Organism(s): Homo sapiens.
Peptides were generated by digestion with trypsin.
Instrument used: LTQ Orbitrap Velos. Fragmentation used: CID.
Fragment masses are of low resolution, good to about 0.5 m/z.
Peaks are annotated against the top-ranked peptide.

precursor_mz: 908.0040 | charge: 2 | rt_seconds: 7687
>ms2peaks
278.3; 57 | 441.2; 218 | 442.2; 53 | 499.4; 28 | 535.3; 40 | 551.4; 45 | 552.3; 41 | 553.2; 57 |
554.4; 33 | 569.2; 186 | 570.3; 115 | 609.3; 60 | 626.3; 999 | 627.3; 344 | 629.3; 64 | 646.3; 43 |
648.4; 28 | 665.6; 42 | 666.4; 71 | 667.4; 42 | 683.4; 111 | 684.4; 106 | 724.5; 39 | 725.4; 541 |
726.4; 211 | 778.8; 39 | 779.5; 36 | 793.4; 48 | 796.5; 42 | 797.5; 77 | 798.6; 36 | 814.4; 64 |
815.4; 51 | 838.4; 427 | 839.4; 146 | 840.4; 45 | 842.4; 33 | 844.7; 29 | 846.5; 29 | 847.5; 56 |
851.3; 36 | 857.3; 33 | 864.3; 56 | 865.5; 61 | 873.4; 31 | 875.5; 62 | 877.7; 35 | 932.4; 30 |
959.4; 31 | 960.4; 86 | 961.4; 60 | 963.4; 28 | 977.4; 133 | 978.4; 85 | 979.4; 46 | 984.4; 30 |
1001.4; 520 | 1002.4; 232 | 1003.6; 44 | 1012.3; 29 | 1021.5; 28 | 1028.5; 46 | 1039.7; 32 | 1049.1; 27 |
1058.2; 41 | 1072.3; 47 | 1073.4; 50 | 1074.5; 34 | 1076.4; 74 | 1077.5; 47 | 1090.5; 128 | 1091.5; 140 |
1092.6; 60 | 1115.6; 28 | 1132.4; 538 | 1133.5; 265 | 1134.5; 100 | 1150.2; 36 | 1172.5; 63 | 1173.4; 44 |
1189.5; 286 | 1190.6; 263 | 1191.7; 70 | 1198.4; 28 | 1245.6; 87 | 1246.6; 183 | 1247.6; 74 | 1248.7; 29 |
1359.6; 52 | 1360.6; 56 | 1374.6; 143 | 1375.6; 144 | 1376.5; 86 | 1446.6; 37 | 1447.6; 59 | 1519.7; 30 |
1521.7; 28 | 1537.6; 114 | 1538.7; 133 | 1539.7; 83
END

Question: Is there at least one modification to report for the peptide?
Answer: Yes. Present: a heavy SILAC label on R16.

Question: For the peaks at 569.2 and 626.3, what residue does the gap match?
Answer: The step is 57.1; glycine (G) has residue mass 57.0 and matches it.

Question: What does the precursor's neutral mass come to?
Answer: 1813.993 Da, where the mass equals 2 times (m/z − 1.00728).

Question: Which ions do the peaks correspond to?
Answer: y3 (441.2), y4 (569.2), y5 (626.3), y6 (725.4), y7 (838.4), y8 (1001.4), y9 (1132.4), y10 (1245.6), y11 (1359.6), y12 (1446.6), b7 (683.4), b8 (814.4), b9 (977.4), b10 (1090.5), b11 (1189.5), b12 (1246.6), b13 (1374.6), b14 (1537.6), y5-NH3 (609.3), y8-NH3 (984.4), b6-NH3 (553.2), b7-NH3 (666.4), b9-H2O (959.4), b9-NH3 (960.4), b10-NH3 (1073.4), b11-NH3 (1172.5), b14-H2O (1519.7), y3 isotope (442.2), y5 isotope (627.3), y6 isotope (726.4), y7 isotope (839.4), b9-NH3 isotope (961.4), b9 isotope (978.4), y8 isotope (1002.4), b10-NH3 isotope (1074.5), y9 isotope (1133.5), b11-NH3 isotope (1173.4), b11 isotope (1190.6), b12 isotope (1247.6), b13 isotope (1375.6), b14 isotope (1538.7)

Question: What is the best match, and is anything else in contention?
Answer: {"AIIASNIMYIVGQYPR(+6)": "99%"}

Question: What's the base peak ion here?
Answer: The ion y5 gives the peak at m/z 626.3; it corresponds to the last 5 residues (GQYPR), charge 1+.

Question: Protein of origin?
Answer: Exportin-1 (XPO1, O14980), residues 538 to 553.